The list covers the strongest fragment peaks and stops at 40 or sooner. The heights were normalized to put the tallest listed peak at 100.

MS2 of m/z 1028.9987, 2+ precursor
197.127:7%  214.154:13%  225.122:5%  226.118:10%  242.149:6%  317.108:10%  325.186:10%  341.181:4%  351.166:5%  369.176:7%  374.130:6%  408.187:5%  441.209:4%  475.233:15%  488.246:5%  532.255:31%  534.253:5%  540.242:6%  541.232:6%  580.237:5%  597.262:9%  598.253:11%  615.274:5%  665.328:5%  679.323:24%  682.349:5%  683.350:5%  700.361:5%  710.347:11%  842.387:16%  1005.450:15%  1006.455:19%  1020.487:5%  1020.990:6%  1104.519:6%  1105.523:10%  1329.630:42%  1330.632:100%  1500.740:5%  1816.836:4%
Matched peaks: y4 (475.233); y5 +G (532.255); y6 +F (679.323); y7 +Y (842.387); y8 +Y (1005.450); y9 +V (1104.519); y11 +PQ (1329.630); b2 +QL (242.149); b7 (615.274); b2-NH3 (225.122); b4-NH3 (369.176); b6-H2O (540.242); b7-H2O (597.262); b8-H2O (710.347); a2 (214.154); precursor-NH3 2+ (1020.487); internal-PQ (226.118); internal-GSGD (317.108); internal-PQV (325.186); precursor-NH3 2+ iso1 (1020.990)
Top candidate: QLGSGDGIPQVYYFGPC[Propionamide]GK (confidence 70%)

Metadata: Source organism: Homo sapiens. Experimental condition: strain: HEK-293T; material: cells; genotype: Flag empty vector; treatment: anti-Flag immunoprecipitation; time: 48 h after transfection; extract: Flag M2-agarose pull-down, SDS-PAGE. The protease used was trypsin. Mass spectrometer: Orbitrap Fusion Lumos. Fragmentation method: HCD.